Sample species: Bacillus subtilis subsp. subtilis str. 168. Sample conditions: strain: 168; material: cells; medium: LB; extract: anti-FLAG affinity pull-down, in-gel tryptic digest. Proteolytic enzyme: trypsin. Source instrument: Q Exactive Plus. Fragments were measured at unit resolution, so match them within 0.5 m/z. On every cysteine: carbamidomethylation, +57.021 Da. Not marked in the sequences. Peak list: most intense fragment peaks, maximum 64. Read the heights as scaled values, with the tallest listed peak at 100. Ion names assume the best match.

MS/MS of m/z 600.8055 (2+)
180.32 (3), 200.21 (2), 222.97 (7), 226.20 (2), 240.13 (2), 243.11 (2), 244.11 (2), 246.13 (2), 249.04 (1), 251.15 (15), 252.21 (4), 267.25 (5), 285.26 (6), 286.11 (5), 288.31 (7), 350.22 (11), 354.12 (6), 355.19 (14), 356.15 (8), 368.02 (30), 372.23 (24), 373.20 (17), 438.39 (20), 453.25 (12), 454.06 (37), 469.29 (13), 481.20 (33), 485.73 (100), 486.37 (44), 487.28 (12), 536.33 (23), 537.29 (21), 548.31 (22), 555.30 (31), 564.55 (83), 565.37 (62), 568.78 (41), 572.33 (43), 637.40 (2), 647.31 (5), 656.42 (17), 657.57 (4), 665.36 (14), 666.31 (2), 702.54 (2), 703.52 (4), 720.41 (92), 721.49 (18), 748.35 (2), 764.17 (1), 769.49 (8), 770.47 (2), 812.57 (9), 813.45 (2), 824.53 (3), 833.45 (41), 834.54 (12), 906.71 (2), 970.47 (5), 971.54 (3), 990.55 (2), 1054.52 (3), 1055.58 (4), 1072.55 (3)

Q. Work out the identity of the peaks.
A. 485.73 is y8^2, 720.41 is y6, 833.45 is y7, 481.20 is b4, 368.02 is b3, 372.23 is y3-NH3, 536.33 is y4, 721.49 is y6 iso1, 665.36 is b6, 834.54 is y7 iso1, 453.25 is a4, 350.22 is b3-H2O, 970.47 is y8, 647.31 is b6-H2O, 971.54 is y8 iso1, 1054.52 is b9, 637.40 is a6, 666.31 is b6 iso1

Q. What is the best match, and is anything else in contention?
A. TEHLLAM(ox)NQK, high

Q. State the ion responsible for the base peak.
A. At m/z 485.73: y8^2, corresponding to the last 8 residues (HLLAMNQK), charge 2+.